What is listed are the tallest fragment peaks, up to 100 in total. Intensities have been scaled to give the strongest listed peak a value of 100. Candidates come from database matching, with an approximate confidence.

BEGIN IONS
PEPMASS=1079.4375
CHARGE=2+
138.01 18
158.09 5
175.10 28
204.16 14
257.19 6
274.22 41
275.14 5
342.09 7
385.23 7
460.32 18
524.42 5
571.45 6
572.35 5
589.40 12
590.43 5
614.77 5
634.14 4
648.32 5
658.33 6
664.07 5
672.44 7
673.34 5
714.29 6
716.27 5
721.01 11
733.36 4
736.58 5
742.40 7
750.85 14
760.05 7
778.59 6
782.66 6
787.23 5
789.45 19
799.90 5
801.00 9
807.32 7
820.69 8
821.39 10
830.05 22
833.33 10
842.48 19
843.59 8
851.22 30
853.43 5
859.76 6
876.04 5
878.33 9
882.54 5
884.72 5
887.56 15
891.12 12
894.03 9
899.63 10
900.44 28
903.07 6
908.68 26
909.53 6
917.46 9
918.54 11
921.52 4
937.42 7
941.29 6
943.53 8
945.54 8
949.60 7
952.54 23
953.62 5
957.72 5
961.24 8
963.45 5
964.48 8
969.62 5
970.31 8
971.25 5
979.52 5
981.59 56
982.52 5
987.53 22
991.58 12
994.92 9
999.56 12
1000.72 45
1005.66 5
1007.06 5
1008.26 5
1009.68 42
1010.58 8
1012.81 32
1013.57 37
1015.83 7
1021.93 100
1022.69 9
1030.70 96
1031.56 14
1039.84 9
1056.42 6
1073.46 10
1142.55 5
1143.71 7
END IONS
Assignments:
175.10 y1+ +R
274.22 y2+ +V
460.32 y4+ +GE
589.40 y5+ +E
789.45 y7+ +AE
918.54 y8+ +E
799.90 y14++
917.46 b9+
1073.46 b10+ +R
721.01 b13++ +S(ph)EA
257.19 y2-NH3+
385.23 y3-H2O+
987.53 y9-H3PO4+
1143.71 y10-H3PO4+
891.12 y16-H2O++
908.68 y17-H3PO4++
342.09 b3-H2O+
1056.42 b10-NH3+
1142.55 b11-H3PO4+
801.00 b15-H3PO4++
894.03 b17-H3PO4++
733.36 a8+
900.44 b9-NH3+ or y8-H2O+
1030.70 precursor-H3PO4++
590.43 y5+ 13C
Candidates, best first: {"EDDAESGGRRS(ph)EAEEGEVR": "weak", "EDDAES(ph)GGRRSEAEEGEVR": "weak"}
Same sequence; the site is what is uncertain.
From protein: Band 4.1-like protein 1 (Epb41l1, Q9Z2H5); Measured neutral mass: 2156.860 Da

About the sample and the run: This sample is of Mus musculus origin. The experiment used Orbitrap Fusion Lumos as its mass spectrometer. MS2 resolution: low (0.5 m/z tolerance).